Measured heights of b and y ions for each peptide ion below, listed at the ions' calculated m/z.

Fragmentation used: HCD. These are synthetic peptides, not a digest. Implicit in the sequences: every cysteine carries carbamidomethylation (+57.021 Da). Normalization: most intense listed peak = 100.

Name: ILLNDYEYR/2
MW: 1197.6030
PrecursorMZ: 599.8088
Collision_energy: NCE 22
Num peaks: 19
175.119 3 y1
227.175 100 b2
338.182 9 y2
340.259 14 b3
373.161 1 y5++
430.183 1 y6++
454.302 3 b4
467.225 6 y3
486.725 26 y7++
543.267 12 y8++
569.329 3 b5
630.288 9 y4
732.393 1 b6
745.315 9 y5
859.358 27 y6
861.435 1 b7
972.442 55 y7
1024.499 1 b8
1085.526 7 y8

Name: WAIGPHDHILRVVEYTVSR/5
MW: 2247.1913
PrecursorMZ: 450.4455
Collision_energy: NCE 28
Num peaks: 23
175.119 21 y1
181.113 2 y3++
231.637 5 y4++
258.124 16 b2
262.151 90 y2
361.219 100 y3
371.208 2 b3
428.229 2 b4
462.267 46 y4
541.963 8 b14+++
554.809 2 y9++
575.313 12 y14+++
607.664 5 y15+++
611.351 9 y10++
625.330 8 y5
626.671 23 y16+++
664.366 2 y17+++
736.423 12 y12++
747.920 6 b13++
793.936 7 y13++
812.441 27 b14++
862.466 5 y14++
893.973 6 b15++

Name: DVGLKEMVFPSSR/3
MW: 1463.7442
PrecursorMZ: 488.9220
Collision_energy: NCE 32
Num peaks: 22
175.119 6 y1
215.103 5 b2
223.622 22 y4++
262.151 2 y2
272.124 6 b3
297.156 5 y5++
349.183 16 y3
385.208 4 b4
446.236 100 y4
513.303 2 b5
540.779 4 y9++
593.304 29 y5
625.832 4 y11++
642.346 10 b6
675.366 1 y12++
692.373 7 y6
773.386 19 b7
823.413 7 y7
872.455 16 b8
952.456 8 y8
1019.523 1 b9
1080.551 1 y9

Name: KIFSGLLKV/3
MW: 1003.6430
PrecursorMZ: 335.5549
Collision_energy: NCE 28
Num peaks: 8
118.086 21 y1
242.186 65 b2
246.181 90 y2
359.265 100 y3
389.255 16 b3
476.287 17 b4
529.371 19 y5
533.308 44 b5

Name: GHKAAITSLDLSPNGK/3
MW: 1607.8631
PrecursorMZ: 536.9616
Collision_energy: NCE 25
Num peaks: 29
147.113 1 y1
195.088 7 b2
204.134 3 y2
208.119 1 y4++
289.674 4 b6++
308.177 1 y6++
340.198 11 b7++
383.714 23 b8++
415.230 31 y4
422.232 11 y8++
440.256 30 b9++
465.257 5 b5
465.748 4 y9++
497.769 63 b10++
502.262 61 y5
516.272 8 y10++
554.311 18 b11++
578.341 18 b6
597.828 14 b12++
615.346 44 y6
679.389 13 b7
707.899 4 y14++
730.373 100 y7
766.421 15 b8
843.457 19 y8
879.505 3 b9
930.489 19 y9
994.532 10 b10
1031.537 5 y10

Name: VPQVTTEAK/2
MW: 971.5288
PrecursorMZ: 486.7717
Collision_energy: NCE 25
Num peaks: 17
147.113 1 y1
197.128 4 b2
218.150 7 y2
275.148 1 y5++
325.187 3 b3
347.193 1 y3
388.711 2 y7++
424.255 1 b4
437.237 100 y8++
448.240 1 y4
525.303 1 b5
549.288 5 y5
648.356 7 y6
755.393 3 b7
776.415 12 y7
826.430 1 b8
873.468 5 y8

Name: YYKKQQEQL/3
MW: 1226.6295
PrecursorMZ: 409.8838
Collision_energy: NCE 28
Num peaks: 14
132.102 100 y1
292.166 22 b4++
327.134 54 b2
356.195 7 b5++
389.203 19 y3
420.224 19 b6++
484.745 65 b7++
517.262 17 y4
532.790 12 y8++
548.775 71 b8++
583.324 7 b4
711.382 8 b5
773.415 3 y6
839.441 6 b6

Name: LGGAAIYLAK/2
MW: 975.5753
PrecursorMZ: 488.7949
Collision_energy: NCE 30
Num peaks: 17
147.113 5 y1
171.113 28 b2
218.150 10 y2
228.134 19 b3
299.171 5 b4
331.234 12 y3
339.713 1 y6++
370.208 8 b5
375.231 1 y7++
483.293 2 b6
494.297 24 y4
607.381 15 y5
646.356 7 b7
678.419 30 y6
749.456 8 y7
806.477 44 y8
863.499 100 y9

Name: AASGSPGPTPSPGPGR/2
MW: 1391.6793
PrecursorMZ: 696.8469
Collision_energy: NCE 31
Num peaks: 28
143.081 3 b2
175.119 1 y1
230.114 2 b3
232.140 1 y2
287.135 1 b4
329.193 2 y3
374.167 8 b5
386.215 2 y4
433.230 8 y9++
461.741 4 y10++
471.220 1 b6
483.267 15 y5
510.267 100 y11++
528.241 2 b7
553.783 9 y12++
570.299 2 y6
582.294 1 y13++
625.810 2 y14++
667.352 33 y7
726.342 2 b9
768.400 3 y8
865.453 18 y9
910.427 2 b11
922.474 17 y10
1019.527 69 y11
1106.559 3 y12
1163.580 3 y13
1250.612 3 y14

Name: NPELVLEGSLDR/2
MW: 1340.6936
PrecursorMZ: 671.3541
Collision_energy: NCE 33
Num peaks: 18
175.119 26 y1
212.103 49 b2
290.146 2 y2
341.146 44 b3
403.230 2 y3
454.230 27 b4
490.262 6 y4
547.283 54 y5
553.298 12 b5
614.333 8 y11++
666.382 3 b6
676.326 50 y6
789.410 100 y7
795.425 1 b7
888.479 82 y8
1001.563 53 y9
1130.605 17 y10
1227.658 1 y11

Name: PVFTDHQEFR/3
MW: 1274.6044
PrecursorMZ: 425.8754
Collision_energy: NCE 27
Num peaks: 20
175.119 8 y1
197.128 16 b2
226.119 2 y3++
290.148 1 y4++
322.187 11 y2
344.197 2 b3
349.169 4 b6++
358.677 15 y5++
413.198 3 b7++
416.191 8 y6++
451.230 9 y3
466.715 16 y7++
540.249 100 y8++
560.271 6 b5
579.289 15 y4
589.783 39 y9++
697.330 1 b6
716.347 4 y5
831.374 4 y6
932.422 5 y7

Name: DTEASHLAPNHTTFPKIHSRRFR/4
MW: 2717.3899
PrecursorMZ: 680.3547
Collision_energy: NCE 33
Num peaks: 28
175.119 72 y1
217.082 37 b2
322.187 14 y2
346.124 16 b3
417.162 10 b4
429.744 6 y6++
561.650 17 y13+++
587.268 13 b11++
598.860 39 y9++
632.015 18 y15+++
637.792 12 b12++
641.253 18 b6
655.694 26 y16+++
672.394 28 y10++
693.389 17 y17+++
722.918 100 y11++
739.075 15 y18+++
754.337 25 b7
768.086 22 y19+++
773.442 92 y12++
791.765 21 y20+++
825.374 44 b8
834.779 14 y21+++
841.971 20 y13++
898.993 10 y14++
947.519 53 y15++
983.038 29 y16++
1036.469 21 b10

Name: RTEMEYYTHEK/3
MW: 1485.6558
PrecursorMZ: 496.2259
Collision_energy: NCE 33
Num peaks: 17
147.113 19 y1
207.111 3 y3++
257.635 4 y4++
276.155 14 y2
339.166 6 y5++
387.199 94 b3
413.214 37 y3
420.698 3 y6++
514.262 49 y4
518.239 68 b4
606.261 1 b9++
647.282 100 b5
677.325 42 y5
810.345 24 b6
840.389 20 y6
969.431 5 y7
973.408 2 b7

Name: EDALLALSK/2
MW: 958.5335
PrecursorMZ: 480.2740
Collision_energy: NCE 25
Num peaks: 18
147.113 4 y1
234.145 22 y2
245.077 12 b2
266.179 1 y5++
316.114 9 b3
322.721 5 y6++
347.229 22 y3
358.239 3 y7++
415.753 1 y8++
418.266 78 y4
429.198 3 b4
531.350 100 y5
542.282 1 b5
613.319 1 b6
644.434 26 y6
715.471 25 y7
726.403 1 b7
830.498 6 y8